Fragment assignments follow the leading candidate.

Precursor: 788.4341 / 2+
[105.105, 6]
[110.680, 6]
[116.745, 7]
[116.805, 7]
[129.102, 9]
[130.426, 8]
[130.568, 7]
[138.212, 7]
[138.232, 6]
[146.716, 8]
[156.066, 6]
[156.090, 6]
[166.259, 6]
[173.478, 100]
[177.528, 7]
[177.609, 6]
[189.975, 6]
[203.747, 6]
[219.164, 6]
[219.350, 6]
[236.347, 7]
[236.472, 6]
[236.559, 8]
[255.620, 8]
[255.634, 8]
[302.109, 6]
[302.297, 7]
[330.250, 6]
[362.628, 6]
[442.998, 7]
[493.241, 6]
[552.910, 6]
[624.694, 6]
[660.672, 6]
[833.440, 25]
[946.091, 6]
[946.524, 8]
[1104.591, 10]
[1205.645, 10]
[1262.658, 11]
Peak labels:
m/z 833.44: y7
m/z 946.52: y8 +L
m/z 1104.59: y10 +GT
m/z 1205.65: y11 +T
m/z 1262.66: y12 +G
Proposed sequence: VTLGTGTLTVETLDR
Match confidence: probable
Calculated mass: 1574.8516 Da | Matched intensity: 17% | Backbone bonds with an ion: 5 of 14 | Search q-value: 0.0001 | Source protein: Sensory box protein (DVU_2590, Q728L3) | Protein positions: 389-403 | Species: Nitratidesulfovibrio vulgaris | Observed mass: 1574.854 Da | Stretches of unproven order: V1-L3, G6-T7, T9-R15

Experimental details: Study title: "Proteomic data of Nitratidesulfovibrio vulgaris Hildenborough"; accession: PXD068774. The origin of the sample is Nitratidesulfovibrio vulgaris str. Hildenborough. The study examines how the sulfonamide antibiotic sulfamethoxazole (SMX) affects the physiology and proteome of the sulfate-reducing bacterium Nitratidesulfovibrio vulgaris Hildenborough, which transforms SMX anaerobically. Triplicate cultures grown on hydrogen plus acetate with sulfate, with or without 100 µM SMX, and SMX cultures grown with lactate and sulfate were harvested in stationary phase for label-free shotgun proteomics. Sample details: strain: Hildenborough DSM 644; material: whole cell pellet; treatment: no sulfamethoxazole; dose: 0 µM; medium: hydrogen, acetate, sulfate; time: day 31, late stationary phase; extract: tryptic digest of crude extract. The sample was digested using trypsin. Fragmentation was carried out by HCD, with Orbitrap Fusion as the instrument.